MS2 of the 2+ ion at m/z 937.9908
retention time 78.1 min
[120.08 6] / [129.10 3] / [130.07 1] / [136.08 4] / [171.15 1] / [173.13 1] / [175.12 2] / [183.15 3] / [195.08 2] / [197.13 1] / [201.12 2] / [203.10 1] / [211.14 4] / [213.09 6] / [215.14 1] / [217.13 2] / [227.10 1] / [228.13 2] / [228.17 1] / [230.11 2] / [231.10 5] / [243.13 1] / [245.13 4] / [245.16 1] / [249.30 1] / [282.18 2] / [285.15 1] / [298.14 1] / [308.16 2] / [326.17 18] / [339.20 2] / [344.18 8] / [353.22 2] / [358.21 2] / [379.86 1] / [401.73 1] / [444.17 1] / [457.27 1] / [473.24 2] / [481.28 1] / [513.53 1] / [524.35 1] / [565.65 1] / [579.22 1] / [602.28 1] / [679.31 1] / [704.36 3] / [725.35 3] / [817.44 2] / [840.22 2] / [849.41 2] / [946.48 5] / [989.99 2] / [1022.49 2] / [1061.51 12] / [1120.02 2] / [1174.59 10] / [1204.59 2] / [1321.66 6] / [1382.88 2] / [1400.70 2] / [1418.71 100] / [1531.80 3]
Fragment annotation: y12 1418.71 | b3-H2O 326.17 | y9 1061.51 | y10 1174.59 | b3 344.18 | y11 1321.66 | b2-H2O 213.09 | immonium F 120.08 | y8 946.48 | b2 231.10 | PF internal 245.13 | LP internal 211.14 | y6 704.36 | y13 1531.80 | LP-CO internal 183.15 | y7 817.44 | PF-CO internal 217.13 | y12-H2O 1400.70 | LPF internal 358.21 | y1 175.12 | PFLD internal 473.24 | TI internal 215.14 | TI-H2O internal 197.13 | b4 457.27 | a2 203.10 | PFLDE internal 602.28 | EL internal 243.13
Putative peptide: ETILPFLDELTEEAVR [99%]
Formula: C84H135N19O29; Calculated monoisotopic mass: 1873.9673 Da; Mass error: -0.1 ppm; Explained intensity: 79%; Cleavages seen: 10 of 15; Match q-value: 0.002; Order not shown by the fragments: E1-T2, T11-V15

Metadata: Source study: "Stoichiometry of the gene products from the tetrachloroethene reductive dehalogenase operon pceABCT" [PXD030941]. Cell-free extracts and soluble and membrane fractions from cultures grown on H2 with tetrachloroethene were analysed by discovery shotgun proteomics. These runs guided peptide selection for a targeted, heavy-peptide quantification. Cleaved with trypsin. Analysis was carried out on Orbitrap Exploris 480.